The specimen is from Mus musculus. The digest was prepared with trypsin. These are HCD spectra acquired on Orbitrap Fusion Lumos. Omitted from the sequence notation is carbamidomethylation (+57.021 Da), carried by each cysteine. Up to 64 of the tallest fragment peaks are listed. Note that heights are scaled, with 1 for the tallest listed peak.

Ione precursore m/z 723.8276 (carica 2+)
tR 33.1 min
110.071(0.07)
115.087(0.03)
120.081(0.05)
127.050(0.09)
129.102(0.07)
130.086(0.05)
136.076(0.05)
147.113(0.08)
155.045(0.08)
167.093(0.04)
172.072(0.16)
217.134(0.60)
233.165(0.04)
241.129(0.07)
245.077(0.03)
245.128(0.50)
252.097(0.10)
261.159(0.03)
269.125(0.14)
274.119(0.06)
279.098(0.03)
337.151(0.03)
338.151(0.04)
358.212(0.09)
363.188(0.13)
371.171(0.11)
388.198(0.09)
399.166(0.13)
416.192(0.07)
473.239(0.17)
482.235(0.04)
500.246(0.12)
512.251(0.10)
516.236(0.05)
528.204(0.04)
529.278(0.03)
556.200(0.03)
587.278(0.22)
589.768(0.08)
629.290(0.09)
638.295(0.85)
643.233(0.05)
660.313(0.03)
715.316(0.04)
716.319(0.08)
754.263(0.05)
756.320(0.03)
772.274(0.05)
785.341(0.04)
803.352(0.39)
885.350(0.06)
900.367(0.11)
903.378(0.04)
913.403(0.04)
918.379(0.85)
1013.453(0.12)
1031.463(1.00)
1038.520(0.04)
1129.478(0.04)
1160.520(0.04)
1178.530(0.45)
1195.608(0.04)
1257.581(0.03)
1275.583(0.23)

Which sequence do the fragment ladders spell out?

The precursor at m/z 723.8276, charge 2+, has a neutral mass of 1445.641 Da.

Series: y; read from: C-terminus; start: water plus a proton (19.018):
y1 147.113: +128.095 = K
y3 363.188: +216.075 = tentatively D + T, or E + S, order unknown
y4 500.246: +137.058 = H
y5 587.278: +87.032 = S
y6 716.319: +129.041 = E
y7 803.352: +87.033 = S
y8 918.379: +115.027 = D
y9 1031.463: +113.084 = L/I
y10 1178.530: +147.067 = F
y11 1275.583: +97.053 = P
Step from the last y ion to MH+: 171.06 = tentatively G + N, order unknown

b-ion series, N-terminus onward, starting at 1.007 (a proton):
b2 172.072: +171.065 = tentatively G + N, order unknown
b3 269.125: +97.053 = P
b4 416.192: +147.067 = F
b5 529.278: +113.086 = L/I

So far the sequence reads [171.065 Da]PFLDSESH[216.075 Da]K, with masses in place of the unread parts. L = Leu or Ile.

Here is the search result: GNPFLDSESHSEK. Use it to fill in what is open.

171.065: GN, 171.064 by calculation
216.075: SE, 216.075 by calculation
Calculated mass 1445.642 Da; observed 1445.641 Da.

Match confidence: 0.99
Annotated peaks: 110.071 -> immonium H; 120.081 -> immonium F; 129.102 -> y_1-18; 130.086 -> y_1-17; 147.113 -> y_1; 155.045 -> b_2-17; 172.072 -> b_2; 217.134 -> int(PF-28); 233.165 -> int(FL-28); 241.129 -> a_3; 245.128 -> int(PF); 252.097 -> b_3-17; 261.159 -> int(FL); 269.125 -> b_3; 358.212 -> int(PFL); 363.188 -> y_3; 388.198 -> a_4; 399.166 -> b_4-17; 416.192 -> b_4; 473.239 -> int(PFLD); 482.235 -> y_4-18; 500.246 -> y_4; 512.251 -> b_5-17; 516.236 -> y_9^2; 529.278 -> b_5; 587.278 -> y_5; 589.768 -> y_10^2; 629.290 -> y_11-18^2; 638.295 -> y_11^2; 715.316 -> parent-17^2; 716.319 -> y_6; 785.341 -> y_7-18; 803.352 -> y_7; 900.367 -> y_8-18; 918.379 -> y_8; 1013.453 -> y_9-18; 1031.463 -> y_9; 1160.520 -> y_10-18; 1178.530 -> y_10; 1257.581 -> y_11-18; 1275.583 -> y_11